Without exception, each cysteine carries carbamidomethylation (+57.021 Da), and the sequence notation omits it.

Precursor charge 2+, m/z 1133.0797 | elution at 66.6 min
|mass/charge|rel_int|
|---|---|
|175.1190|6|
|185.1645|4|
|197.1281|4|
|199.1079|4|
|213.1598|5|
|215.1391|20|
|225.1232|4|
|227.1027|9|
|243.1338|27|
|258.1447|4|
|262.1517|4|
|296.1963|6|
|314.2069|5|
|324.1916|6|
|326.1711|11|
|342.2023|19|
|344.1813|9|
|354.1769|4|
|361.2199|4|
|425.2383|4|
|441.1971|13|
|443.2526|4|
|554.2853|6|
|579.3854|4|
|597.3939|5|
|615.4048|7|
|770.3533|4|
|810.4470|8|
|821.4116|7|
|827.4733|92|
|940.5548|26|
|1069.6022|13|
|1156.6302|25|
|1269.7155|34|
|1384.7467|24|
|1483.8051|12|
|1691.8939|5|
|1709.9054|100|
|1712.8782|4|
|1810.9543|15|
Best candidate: (carb)-GLDGSLQTAAFLNLPSLFDSR (30%) / something else (70%)
Fragment annotation: 821.4116 y7, 175.1190 y1, 262.1517 y2

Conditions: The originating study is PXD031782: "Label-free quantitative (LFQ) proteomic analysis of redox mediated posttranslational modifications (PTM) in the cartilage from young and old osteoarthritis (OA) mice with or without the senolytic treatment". Source species: Mus musculus. Recorded for this sample: strain: C57BL/6; material: knee joint cartilage; health: osteoarthritis (anterior cruciate ligament transection). The digesting enzyme was trypsin. The peptides were measured on Q Exactive HF.